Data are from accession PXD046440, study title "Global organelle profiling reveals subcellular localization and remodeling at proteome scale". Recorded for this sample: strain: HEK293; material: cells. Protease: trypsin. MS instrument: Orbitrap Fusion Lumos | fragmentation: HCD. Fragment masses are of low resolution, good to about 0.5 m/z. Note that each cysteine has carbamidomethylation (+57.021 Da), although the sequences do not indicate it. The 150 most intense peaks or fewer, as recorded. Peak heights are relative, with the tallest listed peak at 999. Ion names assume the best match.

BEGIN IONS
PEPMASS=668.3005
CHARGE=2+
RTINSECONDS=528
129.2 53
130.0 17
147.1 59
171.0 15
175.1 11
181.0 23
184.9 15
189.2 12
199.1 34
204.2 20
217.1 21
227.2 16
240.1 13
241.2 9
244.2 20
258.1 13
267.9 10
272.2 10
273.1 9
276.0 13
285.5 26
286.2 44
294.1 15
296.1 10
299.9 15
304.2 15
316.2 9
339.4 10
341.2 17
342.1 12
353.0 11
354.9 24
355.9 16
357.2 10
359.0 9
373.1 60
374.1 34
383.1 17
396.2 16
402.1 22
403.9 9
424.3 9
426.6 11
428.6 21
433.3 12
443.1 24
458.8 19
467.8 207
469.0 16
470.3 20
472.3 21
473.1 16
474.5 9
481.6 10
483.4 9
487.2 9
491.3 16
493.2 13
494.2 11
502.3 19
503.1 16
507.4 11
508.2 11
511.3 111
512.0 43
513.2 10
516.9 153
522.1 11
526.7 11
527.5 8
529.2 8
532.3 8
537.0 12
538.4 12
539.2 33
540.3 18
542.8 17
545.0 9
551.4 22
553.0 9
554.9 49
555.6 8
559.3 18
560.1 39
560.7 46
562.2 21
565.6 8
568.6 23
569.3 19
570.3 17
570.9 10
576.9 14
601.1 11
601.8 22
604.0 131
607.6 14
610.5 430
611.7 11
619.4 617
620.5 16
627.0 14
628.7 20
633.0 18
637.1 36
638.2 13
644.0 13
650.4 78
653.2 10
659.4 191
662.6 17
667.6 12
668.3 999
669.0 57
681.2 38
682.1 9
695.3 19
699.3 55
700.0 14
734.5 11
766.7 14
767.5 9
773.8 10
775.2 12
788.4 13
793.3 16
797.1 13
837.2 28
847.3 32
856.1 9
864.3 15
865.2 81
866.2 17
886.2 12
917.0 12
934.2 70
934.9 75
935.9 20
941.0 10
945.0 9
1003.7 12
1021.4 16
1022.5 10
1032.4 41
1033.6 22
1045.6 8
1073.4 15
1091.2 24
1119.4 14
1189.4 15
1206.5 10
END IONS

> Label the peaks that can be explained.
ion	m/z
y1 +K	147.1
y3 +PE	373.1
y6 +RPS[Phospho]	793.3
y7 +A	864.3
y9^2+ +PA	516.9
y10 +S	1119.4
y11^2+ +S	604.0
b2 +ES	217.1
b7	699.3
y1-H2O	129.2
y2-H2O	258.1
y5-H3PO4	539.2
y6-H3PO4	695.3
y9-H3PO4^2+	467.8
y10-H3PO4	1021.4
y10-H3PO4^2+	511.3
b4-H2O	383.1
b7-H2O	681.2
parent-H3PO4^2+	619.4
parent-H2O^2+	659.4
b7-H2O isotope	682.1
y10-H3PO4 isotope	1022.5

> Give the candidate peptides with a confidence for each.
ESSPAARPS[Phospho]PEK
How sure: 99%

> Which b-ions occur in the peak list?
b2 and b7.

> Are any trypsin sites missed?
No.

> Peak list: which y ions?
y1, y3, y6, y7, y9, y10 and y11.